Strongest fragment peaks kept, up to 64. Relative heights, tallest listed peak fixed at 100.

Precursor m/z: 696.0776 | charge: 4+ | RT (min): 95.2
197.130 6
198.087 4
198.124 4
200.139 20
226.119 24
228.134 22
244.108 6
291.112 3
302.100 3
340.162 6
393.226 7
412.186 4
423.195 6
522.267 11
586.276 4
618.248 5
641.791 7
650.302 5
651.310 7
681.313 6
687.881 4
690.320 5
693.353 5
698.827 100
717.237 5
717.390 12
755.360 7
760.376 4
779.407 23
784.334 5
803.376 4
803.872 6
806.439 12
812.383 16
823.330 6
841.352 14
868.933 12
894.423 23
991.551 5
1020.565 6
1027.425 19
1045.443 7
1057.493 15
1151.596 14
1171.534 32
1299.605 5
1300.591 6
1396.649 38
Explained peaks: y3 (393.226), y4 (522.267), y5 (651.310), y6 (779.407), y7 (894.423), y8 (1057.493), y9 (1171.534), y9^2 (586.276), y10 (1299.605), y10^2 (650.302), y11 (1396.649), y11^2 (698.827), y12^2 (755.360), y13^2 (812.383), y14^2 (868.933), b11 (1045.443), y10-NH3^2 (641.791), y11-NH3^2 (690.320), y13-H2O^2 (803.376), y13-NH3^2 (803.872), b3-H2O (198.087), b6-H2O (423.195), b9-H2O (784.334), b10-H2O (841.352), b11-H2O (1027.425), internal PQ-CO (198.124), internal LN-CO (200.139), internal PQ (226.119), internal LN (228.134), internal GW (244.108), internal PQN (340.162), internal PQNYD (618.248)
Rank 1: GTGPGAEMTGWLNLPQNYDKEEFAR
Assignment confidence: 0.99
Mods: none
Calculated mass: 2780.2864 Da
Mass error: -1.8 ppm
Share of listed intensity explained: 82%
Bonds covered: 12 of 24
Species: Streptococcus mutans
Order not shown by the fragments: G1-W11, F23-R25

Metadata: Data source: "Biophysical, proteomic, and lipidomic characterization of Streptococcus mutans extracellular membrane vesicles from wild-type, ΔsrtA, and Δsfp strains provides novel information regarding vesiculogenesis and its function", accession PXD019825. The biological material was derived from Streptococcus mutans serotype C. Recorded for this sample: material: cytoplasmic membrane; medium: Terleckyj defined medium; genotype: sfp deletion. Digest: trypsin. The measurements were made on Q Exactive HF.